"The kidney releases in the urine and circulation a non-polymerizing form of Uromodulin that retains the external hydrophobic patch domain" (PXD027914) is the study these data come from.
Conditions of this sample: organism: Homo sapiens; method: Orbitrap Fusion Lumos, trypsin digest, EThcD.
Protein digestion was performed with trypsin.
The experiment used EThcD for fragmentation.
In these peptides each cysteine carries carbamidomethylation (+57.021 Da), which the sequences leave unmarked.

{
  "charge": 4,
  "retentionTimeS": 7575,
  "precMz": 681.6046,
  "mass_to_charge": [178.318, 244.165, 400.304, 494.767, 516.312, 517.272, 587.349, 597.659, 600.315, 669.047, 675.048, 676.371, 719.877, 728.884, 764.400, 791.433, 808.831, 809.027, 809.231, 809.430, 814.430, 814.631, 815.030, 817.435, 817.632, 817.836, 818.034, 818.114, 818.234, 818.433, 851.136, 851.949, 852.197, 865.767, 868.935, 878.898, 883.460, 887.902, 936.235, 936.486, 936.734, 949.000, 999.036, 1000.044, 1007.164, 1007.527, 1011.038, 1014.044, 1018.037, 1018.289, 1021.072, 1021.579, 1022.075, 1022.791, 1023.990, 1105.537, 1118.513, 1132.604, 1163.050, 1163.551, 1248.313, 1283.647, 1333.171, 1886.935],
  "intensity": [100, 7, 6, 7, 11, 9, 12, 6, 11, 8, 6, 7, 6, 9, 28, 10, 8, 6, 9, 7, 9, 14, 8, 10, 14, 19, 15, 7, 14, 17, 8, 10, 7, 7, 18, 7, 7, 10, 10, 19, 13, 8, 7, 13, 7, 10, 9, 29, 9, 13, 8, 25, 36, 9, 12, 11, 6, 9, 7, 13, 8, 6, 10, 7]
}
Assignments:
868.935: y15^2
818.433: z6
1105.537: z19^2
1163.050: z20^2
400.304: c3
791.433: c6
1132.604: c10
1283.647: c22^2
817.435: y6-NH3
1007.527: z8+H
1163.551: z20^2 isotope
Likeliest peptide: ILRDEFNVGADVWSVTSFNELRR
Estimated confidence: 90%
PTMs: none; Chemical formula: C121H187N35O37; Monoisotopic mass: 2722.3827 Da; Precursor mass error: +2.4 ppm; Matched intensity: 15%; Bonds covered: 7 of 22; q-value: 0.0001; Observed mass: 2722.389 Da; Order taken from the database: I1-R3, E5-F6, N7-V8, G9-A10, D11-S17, F18-R22